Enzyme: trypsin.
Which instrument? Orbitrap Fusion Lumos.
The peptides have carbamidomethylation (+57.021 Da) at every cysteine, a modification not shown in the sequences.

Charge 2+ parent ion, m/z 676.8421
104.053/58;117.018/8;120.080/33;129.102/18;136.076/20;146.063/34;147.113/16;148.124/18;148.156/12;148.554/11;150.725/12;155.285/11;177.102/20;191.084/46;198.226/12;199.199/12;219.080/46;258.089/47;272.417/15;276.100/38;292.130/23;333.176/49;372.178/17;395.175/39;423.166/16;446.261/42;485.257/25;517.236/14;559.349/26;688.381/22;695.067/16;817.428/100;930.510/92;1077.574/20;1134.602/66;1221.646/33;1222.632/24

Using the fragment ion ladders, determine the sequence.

Charge 2+ and m/z 676.8421 put the neutral mass of the precursor at 1351.670 Da.

The y ions, taken from the C-terminus, build up from water plus a proton (19.018):
y1 147.113: +128.095 = K
y? 333.176: +186.063 = a gap that fits W, or A + D, or E + G (order open)
y? 446.261: +113.085 = L/I
y? 559.349: +113.088 = L/I
y? 688.381: +129.032 = E
y? 817.428: +129.047 = E
y? 930.510: +113.082 = L/I
y? 1077.574: +147.064 = F
y? 1134.602: +57.028 = G
y? 1221.646: +87.044 = S
What is left from the last y ion to MH+: 131.03 = M

b ladder (N-terminus first), start = proton (1.007):
b2 219.080: +218.073 = a gap that fits A + M(+15.99), or M + S (order open)
b3 276.100: +57.020 = G
b4 423.166: +147.066 = F

From these steps alone: MSGFLEELL<gap 186.063>K. L = Leu or Ile.

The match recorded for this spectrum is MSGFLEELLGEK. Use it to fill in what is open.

186.063 = GE (calculated 186.064)
Total: 1351.669 Da calculated, 1351.670 Da from the precursor.

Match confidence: confident
Peak labels:
ion	m/z
imm M	104.053
imm F	120.080
y1-18	129.102
y1	147.113
a2	191.084
b2	219.080
b3-18	258.089
b3	276.100
int SGF	292.130
y3	333.176
int LEE	372.178
a4	395.175
b4	423.166
y4	446.261
int LEEL	485.257
y5	559.349
y6	688.381
y7	817.428
y8	930.510
y9	1077.574
y10	1134.602
y11	1221.646